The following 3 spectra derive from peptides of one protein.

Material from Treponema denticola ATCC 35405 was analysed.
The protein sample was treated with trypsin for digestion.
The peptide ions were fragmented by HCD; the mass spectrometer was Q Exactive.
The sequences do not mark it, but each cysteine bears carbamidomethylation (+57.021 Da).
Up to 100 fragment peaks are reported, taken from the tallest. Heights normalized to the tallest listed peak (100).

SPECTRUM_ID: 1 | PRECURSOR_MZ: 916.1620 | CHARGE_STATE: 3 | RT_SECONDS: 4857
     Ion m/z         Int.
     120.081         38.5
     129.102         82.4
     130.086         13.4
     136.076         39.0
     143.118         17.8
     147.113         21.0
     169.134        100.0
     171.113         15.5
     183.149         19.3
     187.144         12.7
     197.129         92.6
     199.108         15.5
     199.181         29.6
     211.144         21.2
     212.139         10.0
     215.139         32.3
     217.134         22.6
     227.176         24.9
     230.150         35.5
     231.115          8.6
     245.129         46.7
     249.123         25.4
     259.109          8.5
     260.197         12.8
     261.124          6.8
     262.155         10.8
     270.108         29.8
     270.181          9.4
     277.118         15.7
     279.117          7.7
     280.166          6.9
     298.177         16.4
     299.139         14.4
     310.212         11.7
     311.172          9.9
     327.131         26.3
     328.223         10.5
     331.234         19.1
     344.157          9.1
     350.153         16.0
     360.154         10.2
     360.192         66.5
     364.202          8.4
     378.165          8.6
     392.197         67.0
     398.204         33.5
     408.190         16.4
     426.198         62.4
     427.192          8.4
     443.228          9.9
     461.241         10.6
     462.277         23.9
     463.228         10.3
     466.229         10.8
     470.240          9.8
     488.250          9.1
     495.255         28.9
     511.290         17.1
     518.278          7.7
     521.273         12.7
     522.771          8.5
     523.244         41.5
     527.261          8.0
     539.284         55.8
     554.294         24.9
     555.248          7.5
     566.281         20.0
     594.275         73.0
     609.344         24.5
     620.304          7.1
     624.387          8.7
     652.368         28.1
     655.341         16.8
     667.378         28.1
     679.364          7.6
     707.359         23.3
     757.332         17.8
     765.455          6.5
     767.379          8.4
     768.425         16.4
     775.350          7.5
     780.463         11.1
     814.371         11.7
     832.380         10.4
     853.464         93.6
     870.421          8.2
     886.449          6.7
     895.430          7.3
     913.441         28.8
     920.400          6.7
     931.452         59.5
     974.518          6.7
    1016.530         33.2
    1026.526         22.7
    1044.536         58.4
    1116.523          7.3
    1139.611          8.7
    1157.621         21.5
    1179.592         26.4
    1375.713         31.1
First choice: EFTKPGDGVIIITPVYYPFFMAIK, almost certain, 99%
Peak assignments: 147.11 = y_1 +K; 260.20 = y_2 +I; 331.23 = y_3 +A; 462.28 = y_4 +M; 609.34 = y_5 +F; 853.46 = y_7 +PF; 1016.53 = y_8 +Y; 1179.59 = y_9 +Y; 1375.71 = y_11 +PV; 277.12 = b_2 +EF; 378.17 = b_3 +T; 832.38 = b_8; 931.45 = b_9 +V; 466.23 = b_9^2; 1044.54 = b_10 +I; 522.77 = b_10^2; 1157.62 = b_11 +I; 129.10 = y_1-H2O; 130.09 = y_1-NH3; 259.11 = b_2-H2O; 360.15 = b_3-H2O; 488.25 = b_4-H2O; 814.37 = b_8-H2O; 913.44 = b_9-H2O; 1026.53 = b_10-H2O; 1139.61 = b_11-H2O; 249.12 = a_2; 270.11 = internal PGD; 270.18 = internal GVI; 280.17 = internal TPV-H2O; 298.18 = internal TPV; 310.21 = internal IIT-H2O; 327.13 = internal PGDG; 328.22 = internal IIT; 350.15 = internal FMA; 360.19 = internal PVY; 392.20 = internal PFF; 398.20 = internal KPGD; 408.19 = internal YPF; 426.20 = internal PGDGV; 461.24 = internal TPVY; 539.28 = internal PGDGVI; 594.28 = internal PFFMA; 620.30 = internal PVYYP; 707.36 = internal PFFMAI; 767.38 = internal PVYYPF; 120.08 = imm. F; 136.08 = imm. Y

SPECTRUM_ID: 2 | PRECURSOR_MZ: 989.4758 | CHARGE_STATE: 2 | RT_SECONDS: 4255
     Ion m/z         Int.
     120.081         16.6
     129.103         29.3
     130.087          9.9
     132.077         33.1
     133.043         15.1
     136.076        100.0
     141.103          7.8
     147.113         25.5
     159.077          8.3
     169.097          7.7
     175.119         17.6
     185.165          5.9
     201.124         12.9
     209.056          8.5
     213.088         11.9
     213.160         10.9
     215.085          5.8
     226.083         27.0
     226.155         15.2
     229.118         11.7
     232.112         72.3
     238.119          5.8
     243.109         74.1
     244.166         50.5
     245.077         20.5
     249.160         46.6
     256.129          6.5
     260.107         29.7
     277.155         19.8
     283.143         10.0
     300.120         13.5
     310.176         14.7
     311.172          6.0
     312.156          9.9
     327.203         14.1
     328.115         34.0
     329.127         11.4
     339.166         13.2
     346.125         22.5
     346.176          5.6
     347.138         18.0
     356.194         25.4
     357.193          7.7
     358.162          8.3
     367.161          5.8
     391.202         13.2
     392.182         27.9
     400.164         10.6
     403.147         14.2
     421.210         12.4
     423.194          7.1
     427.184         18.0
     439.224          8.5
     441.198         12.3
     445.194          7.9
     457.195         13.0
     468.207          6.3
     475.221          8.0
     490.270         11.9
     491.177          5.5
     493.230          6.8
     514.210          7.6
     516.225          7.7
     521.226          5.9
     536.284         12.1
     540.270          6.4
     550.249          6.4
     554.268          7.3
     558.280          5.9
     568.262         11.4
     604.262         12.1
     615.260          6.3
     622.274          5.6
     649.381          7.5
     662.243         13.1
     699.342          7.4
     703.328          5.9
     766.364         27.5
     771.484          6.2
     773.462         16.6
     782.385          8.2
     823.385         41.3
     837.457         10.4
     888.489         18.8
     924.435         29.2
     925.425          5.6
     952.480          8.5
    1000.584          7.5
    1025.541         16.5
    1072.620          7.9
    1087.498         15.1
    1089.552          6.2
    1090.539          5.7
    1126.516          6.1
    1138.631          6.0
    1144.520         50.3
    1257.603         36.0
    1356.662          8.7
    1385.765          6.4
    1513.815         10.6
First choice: YLDETVLGYTGPTEEYK, almost certain, 99%
Peak assignments: 147.11 = y_1 +K; 310.18 = y_2 +Y; 439.22 = y_3 +E; 568.26 = y_4 +E; 766.36 = y_6 +PT; 823.39 = y_7 +G; 924.44 = y_8 +T; 1087.50 = y_9 +Y; 1144.52 = y_10 +G; 1257.60 = y_11 +L; 1356.66 = y_12 +V; 277.16 = b_2 +YL; 392.18 = b_3 +D; 521.23 = b_4 +E; 622.27 = b_5 +T; 129.10 = y_1-H2O; 130.09 = y_1-NH3; 421.21 = y_3-H2O; 550.25 = y_4-H2O; 1126.52 = y_10-H2O; 604.26 = b_5-H2O; 703.33 = b_6-H2O; 249.16 = a_2; 493.23 = a_4; 238.12 = internal TGP-H2O; 256.13 = internal TGP; 328.12 = internal DET-H2O; 346.13 = internal DET; 358.16 = internal LDE; 445.19 = internal DETV; 457.20 = internal PTEE; 136.08 = imm. Y

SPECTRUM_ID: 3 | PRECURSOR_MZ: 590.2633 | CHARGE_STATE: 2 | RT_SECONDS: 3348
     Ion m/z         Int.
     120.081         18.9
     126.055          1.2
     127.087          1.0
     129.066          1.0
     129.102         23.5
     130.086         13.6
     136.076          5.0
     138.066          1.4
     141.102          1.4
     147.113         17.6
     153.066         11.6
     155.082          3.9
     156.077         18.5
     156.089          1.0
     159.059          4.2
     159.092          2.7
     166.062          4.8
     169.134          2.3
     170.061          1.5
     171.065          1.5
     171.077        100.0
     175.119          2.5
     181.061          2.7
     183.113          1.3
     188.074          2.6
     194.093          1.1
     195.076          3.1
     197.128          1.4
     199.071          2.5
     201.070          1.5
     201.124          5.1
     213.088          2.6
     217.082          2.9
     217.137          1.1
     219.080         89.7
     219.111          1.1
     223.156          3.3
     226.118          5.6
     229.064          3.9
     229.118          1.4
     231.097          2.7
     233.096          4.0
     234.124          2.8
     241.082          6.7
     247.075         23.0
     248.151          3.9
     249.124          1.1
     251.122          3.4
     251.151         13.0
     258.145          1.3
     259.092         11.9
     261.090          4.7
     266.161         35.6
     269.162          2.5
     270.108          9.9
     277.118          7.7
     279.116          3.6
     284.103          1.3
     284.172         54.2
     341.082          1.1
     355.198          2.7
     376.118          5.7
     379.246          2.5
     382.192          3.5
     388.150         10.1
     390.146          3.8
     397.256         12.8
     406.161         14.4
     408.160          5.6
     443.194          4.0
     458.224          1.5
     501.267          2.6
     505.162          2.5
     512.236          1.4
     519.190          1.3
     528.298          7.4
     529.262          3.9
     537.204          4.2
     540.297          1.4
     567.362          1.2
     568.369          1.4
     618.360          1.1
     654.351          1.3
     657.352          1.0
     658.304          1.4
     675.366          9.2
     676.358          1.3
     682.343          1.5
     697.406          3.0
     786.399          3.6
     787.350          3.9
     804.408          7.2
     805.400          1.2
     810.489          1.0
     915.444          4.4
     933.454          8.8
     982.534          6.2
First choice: DMEEFMIHK, almost certain, 99%
Peak assignments: 147.11 = y_1 +K; 284.17 = y_2 +H; 397.26 = y_3 +I; 528.30 = y_4 +M; 675.37 = y_5 +F; 804.41 = y_6 +E; 933.45 = y_7 +E; 247.08 = b_2 +DM; 376.12 = b_3 +E; 505.16 = b_4 +E; 129.10 = y_1-H2O; 130.09 = y_1-NH3; 266.16 = y_2-H2O; 379.25 = y_3-H2O; 786.40 = y_6-H2O; 915.44 = y_7-H2O; 458.22 = y_7-H2O^2; 229.06 = b_2-H2O; 219.08 = a_2; 382.19 = internal MIH; 388.15 = internal EEF-H2O; 390.15 = internal EFM-H2O; 406.16 = internal EEF; 408.16 = internal EFM; 529.26 = internal FMIH; 537.20 = internal MEEF; 120.08 = imm. F

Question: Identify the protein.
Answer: cysteine-S-conjugate beta-lyase (TDE_1669, Q73M41).

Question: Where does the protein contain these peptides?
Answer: YLDETVLGYTGPTEEYK (56-72), EFTKPGDGVIIITPVYYPFFMAIK (108-131), DMEEFMIHK (341-349).

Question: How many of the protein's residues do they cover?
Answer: The covered part amounts to 50 of 397 residues (13%).